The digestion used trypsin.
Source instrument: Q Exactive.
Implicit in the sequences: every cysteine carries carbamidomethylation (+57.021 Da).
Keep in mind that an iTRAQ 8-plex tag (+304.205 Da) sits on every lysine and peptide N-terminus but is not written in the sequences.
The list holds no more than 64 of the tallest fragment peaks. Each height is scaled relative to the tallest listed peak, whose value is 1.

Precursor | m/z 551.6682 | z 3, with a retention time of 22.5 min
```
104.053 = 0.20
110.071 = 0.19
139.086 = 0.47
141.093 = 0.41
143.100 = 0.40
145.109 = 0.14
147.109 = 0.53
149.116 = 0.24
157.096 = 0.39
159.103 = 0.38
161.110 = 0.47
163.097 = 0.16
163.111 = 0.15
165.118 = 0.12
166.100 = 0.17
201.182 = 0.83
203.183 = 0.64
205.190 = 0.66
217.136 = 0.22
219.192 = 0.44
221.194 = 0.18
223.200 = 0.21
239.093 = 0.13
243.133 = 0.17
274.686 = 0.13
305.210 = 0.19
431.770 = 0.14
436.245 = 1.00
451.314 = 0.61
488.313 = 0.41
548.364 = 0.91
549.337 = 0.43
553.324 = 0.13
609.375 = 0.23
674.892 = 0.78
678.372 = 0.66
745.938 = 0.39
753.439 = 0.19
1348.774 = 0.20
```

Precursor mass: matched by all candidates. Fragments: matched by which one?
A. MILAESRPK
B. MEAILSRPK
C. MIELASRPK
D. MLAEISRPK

Which one? C, MIELASRPK. Per candidate, the matched b and y ions number 7 for A, 6 for B, 10 for C and 7 for D.

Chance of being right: 99%
Annotation: {"imm. M": 104.05, "y2^2+": 274.69, "cleaved tag": 305.21, "y5^2+": 431.77, "b1": 436.25, "y1": 451.31, "y6^2+": 488.31, "y2": 548.36, "b2": 549.34, "b7^2+": 553.32, "y8^2+": 609.38, "b3": 678.37}